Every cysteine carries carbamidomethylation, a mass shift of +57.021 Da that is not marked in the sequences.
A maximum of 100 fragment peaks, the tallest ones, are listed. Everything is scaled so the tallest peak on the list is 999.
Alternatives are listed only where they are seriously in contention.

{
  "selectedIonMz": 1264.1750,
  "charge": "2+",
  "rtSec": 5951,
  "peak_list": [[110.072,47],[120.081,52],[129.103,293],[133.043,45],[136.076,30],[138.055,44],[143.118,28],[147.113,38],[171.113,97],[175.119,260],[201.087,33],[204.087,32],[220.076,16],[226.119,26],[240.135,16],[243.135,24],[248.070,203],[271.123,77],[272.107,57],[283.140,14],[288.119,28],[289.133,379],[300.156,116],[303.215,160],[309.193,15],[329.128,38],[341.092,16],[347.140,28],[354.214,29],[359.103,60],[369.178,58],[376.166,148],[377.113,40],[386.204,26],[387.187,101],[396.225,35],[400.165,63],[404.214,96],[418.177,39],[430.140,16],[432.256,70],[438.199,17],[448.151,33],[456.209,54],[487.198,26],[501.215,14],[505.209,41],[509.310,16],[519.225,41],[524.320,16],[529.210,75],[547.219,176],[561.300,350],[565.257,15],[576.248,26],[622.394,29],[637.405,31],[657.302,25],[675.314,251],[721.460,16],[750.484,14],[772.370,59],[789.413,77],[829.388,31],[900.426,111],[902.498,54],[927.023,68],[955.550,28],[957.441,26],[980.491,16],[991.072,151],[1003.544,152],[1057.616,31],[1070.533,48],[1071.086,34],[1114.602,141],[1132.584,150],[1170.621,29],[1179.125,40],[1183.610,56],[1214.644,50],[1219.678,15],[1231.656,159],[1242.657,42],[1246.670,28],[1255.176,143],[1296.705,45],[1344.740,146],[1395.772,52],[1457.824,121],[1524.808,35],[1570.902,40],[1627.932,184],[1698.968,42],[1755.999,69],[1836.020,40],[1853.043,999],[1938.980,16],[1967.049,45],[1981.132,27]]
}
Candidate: VAESCKPGAGLLLVETLLDEEKR [0.99]
Formula: C109H187N29O37S | Precursor mass error: -0.4 ppm | Backbone bonds with an ion: 21 of 22 | Source protein: Probable bifunctional dTTP/UTP pyrophosphatase/methyltransferase protein (ASMTL, O95671) | Location: 542-564 | Species: Homo sapiens | Residues whose order the peaks leave open: L18-D19
Peak assignments: 1853.043 y17 | 289.133 int CK | 561.300 y4 | 175.119 y1 | 675.314 b6 | 248.070 int SC | 1627.932 y14 | 547.219 b5 | 303.215 y2 | 1231.656 y10 | 1003.544 y8 | 991.072 y18++ | 1132.584 y9 | 376.166 int SCK | 1344.740 y11 | 1255.176 prec-H2O++ | 1114.602 y20++ | 1457.824 y12 | 300.156 b3 | 900.426 b9 | 387.187 b4 | 171.113 b2 | 789.413 y6 | 529.210 b5-H2O | 432.256 y3 | 1755.999 y16 | 927.023 y17++ | 359.103 int ESC-H2O | 772.370 b7 | 369.178 b4-H2O | 1183.610 b12 | 902.498 y7 | 1395.772 b14 | 1214.644 y22++ | 1070.533 b11 | 133.043 imm C(cam) | 1967.049 b19 | 1296.705 b13 | 1698.968 y15 | 519.225 a5 | 505.209 int ESCK | 1179.125 y21++ | 1836.020 y17-NH3 | 377.113 int ESC | 1570.902 y13 | 396.225 int PGAGL | 1524.808 b15 | 1071.086 y19++ | 201.087 int AE | 448.151 int AESC | 829.388 b8 | 1170.621 y21-NH3++ | 354.214 int KPGA | 288.119 int AES | 143.118 a2 | 1981.132 y18 | 957.441 b10 | 226.119 int PGA | 657.302 b6-H2O | 509.310 int PGAGLL | 220.076 int SC-CO | 283.140 int PGAG

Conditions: Sample origin: Homo sapiens. Sample details: material: bladder tissue; method: LC-MS/MS, Q Exactive HF. Peptides were generated by digestion with trypsin. For these spectra the fragmentation method was HCD.